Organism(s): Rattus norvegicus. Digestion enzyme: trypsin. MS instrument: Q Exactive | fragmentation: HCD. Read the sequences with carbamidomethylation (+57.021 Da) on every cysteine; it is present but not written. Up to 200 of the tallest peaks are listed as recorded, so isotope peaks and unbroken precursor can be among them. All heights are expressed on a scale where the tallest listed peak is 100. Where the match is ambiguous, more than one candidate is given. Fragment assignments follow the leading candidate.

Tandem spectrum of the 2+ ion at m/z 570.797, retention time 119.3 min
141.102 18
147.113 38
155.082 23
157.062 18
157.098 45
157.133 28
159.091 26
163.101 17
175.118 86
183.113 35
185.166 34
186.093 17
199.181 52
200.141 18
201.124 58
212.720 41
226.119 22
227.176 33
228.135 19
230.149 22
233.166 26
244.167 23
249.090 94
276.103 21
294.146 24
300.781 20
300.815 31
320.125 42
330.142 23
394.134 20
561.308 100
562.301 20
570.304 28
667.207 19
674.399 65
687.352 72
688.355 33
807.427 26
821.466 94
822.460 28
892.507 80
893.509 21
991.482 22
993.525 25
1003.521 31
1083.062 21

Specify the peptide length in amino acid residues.
Residues: 9.

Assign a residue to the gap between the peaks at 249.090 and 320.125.
The gap equals 71.035 and corresponds to alanine (A), which has a residue mass of 71.037.

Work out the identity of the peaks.
* 159.091 = immonium W
* 175.118 = y1
* 249.090 = b2
* 320.125 = b3
* 561.308 = y4
* 674.399 = y5
* 821.466 = y6
* 892.507 = y7
* 893.509 = y7 isotope

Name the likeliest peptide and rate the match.
1. M[Oxidation]TAFISWLR (prob. 0.99)

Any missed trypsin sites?
Missed cleavages: none.

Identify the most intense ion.
m/z: 561.308 | Ion: y4 | Description: the last 4 residues (SWLR), charge 1+

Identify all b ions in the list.
b2 and b3.

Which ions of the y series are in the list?
y1, y4, y5, y6 and y7.